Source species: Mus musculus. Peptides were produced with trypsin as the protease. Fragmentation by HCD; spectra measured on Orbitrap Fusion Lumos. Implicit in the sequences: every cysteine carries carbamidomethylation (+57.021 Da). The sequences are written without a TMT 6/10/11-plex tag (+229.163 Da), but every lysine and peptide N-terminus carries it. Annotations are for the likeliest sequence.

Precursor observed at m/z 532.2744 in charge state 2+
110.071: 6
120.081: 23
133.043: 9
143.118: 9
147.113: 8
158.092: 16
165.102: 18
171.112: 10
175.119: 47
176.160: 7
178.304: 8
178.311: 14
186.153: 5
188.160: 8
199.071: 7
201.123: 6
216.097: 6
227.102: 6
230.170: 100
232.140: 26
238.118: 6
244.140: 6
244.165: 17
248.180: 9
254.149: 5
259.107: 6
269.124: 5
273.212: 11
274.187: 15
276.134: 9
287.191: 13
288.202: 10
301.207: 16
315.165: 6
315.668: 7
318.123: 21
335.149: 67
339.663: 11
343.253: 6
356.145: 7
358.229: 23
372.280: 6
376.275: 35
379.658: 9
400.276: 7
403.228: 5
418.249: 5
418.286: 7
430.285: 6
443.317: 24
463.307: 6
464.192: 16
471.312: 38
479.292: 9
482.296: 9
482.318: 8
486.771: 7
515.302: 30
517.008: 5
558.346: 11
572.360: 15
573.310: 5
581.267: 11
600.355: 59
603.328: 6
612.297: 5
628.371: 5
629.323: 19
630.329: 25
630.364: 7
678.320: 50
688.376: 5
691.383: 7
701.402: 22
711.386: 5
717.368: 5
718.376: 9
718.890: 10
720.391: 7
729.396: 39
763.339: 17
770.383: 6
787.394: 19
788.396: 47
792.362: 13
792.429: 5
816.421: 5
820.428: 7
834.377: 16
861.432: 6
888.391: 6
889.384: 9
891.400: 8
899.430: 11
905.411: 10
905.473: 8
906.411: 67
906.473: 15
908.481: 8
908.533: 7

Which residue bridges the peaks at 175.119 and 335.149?
It works out to 160.030, which fits cysteine (C) with carbamidomethylation (residue mass 160.031).

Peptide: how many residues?
7 residues in total.

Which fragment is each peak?
175.119 (y1 +R), 335.149 (y2 +C), 464.192 (y3 +E), 763.339 (y6 +GIE), 301.207 (b1 +A), 358.229 (b2 +G), 471.312 (b3 +I), 600.355 (b4 +E), 729.396 (b5 +E), 158.092 (y1-NH3), 318.123 (y2-NH3), 711.386 (b5-H2O), 273.212 (a1), 443.317 (a3), 572.360 (a4), 701.402 (a5), 133.043 (C(cam) immonium), 230.170 (tag ion)

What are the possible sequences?
AGIEECR - very high, 99%

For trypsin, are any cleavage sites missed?
Missed cleavages: none.

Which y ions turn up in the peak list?
y1, y2, y3 and y6.

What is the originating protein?
Peroxisomal acyl-coenzyme A oxidase 1 (Acox1, Q9R0H0), residues 387 to 393 (not unique: other genes encoding it, 2).